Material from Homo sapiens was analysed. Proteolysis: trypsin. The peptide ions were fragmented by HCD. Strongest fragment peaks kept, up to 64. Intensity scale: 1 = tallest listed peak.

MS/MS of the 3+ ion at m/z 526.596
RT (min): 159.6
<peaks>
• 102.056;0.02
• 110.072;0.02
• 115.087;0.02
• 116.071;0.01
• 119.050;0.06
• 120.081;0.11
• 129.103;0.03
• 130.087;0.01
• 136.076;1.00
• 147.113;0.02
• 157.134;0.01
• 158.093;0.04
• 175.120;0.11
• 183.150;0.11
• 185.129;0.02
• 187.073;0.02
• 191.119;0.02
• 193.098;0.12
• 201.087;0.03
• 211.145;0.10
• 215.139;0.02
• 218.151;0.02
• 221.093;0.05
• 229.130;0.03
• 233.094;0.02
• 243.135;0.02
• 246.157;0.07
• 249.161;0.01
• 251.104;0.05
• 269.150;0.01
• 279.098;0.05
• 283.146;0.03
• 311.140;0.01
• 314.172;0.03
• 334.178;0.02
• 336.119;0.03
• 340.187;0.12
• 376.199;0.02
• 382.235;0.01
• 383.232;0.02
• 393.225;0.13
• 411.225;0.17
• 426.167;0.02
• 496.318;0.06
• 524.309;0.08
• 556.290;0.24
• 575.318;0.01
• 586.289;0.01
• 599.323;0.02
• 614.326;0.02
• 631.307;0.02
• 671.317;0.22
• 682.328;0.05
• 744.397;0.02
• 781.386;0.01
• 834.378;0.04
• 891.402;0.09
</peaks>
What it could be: {"PLEALYGYDYFAR": "99%"}
Monoisotopic mass: 1576.7562 Da
Explained intensity: 88%
Cleavages seen: 11 of 12
Species: Homo sapiens
Residues the ladder does not order: P1-L2
Fragment annotation:
| m/z | ion |
|---|---|
| 102.056 | immonium E |
| 120.081 | immonium F |
| 136.076 | immonium Y |
| 157.134 | internal-AL-CO |
| 158.093 | y1-NH3 |
| 175.120 | y1 |
| 183.150 | a2 |
| 185.129 | internal-AL |
| 193.098 | internal-YG-CO |
| 201.087 | internal-EA |
| 211.145 | b2 |
| 215.139 | internal-LE-CO |
| 221.093 | internal-YG |
| 229.130 | y2-NH3 |
| 243.135 | internal-LE |
| 246.157 | y2 |
| 251.104 | internal-YD-CO |
| 279.098 | internal-YD |
| 283.146 | internal-YF-CO |
| 311.140 | internal-YF |
| 314.172 | internal-LEA |
| 334.178 | internal-LYG |
| 336.119 | internal-GYD |
| 340.187 | b3 |
| 376.199 | y3-NH3 |
| 383.232 | a4 |
| 393.225 | y3 |
| 411.225 | b4 |
| 426.167 | internal-DYF |
| 496.318 | a5 |
| 524.309 | b5 |
| 556.290 | y4 |
| 671.317 | y5 |
| 744.397 | b7 |
| 834.378 | y6 |
| 891.402 | y7 |